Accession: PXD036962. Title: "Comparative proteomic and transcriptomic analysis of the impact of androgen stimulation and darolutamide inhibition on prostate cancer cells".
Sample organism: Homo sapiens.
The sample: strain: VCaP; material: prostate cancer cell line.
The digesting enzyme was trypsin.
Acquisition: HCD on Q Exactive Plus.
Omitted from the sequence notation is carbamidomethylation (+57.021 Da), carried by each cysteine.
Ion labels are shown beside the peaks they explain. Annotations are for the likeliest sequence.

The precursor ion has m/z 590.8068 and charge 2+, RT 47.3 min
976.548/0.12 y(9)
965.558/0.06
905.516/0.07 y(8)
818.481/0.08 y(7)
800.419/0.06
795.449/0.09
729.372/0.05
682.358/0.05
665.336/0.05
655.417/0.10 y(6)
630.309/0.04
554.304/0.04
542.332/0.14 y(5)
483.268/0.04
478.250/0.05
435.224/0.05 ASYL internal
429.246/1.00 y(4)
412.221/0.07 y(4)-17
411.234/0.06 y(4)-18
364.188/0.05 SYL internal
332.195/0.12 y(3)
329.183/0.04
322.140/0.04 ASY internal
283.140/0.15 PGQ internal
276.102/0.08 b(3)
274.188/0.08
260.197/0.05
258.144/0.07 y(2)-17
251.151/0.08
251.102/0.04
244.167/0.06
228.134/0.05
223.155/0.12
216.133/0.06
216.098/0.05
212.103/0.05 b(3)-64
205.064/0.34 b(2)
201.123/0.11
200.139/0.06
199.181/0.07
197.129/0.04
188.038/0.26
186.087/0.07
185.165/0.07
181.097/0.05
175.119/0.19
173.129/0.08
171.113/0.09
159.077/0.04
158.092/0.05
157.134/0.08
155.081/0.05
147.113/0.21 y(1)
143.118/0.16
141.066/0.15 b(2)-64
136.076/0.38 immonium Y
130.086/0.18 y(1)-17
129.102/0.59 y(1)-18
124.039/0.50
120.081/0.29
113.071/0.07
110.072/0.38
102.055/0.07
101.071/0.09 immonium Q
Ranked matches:
1) GM[Oxidation]ASYLLPGQK (confidence 99%)
Cleavages seen: 8 of 10
Taxon: Homo sapiens
Residues the ladder does not order: G1-M2, G9-Q10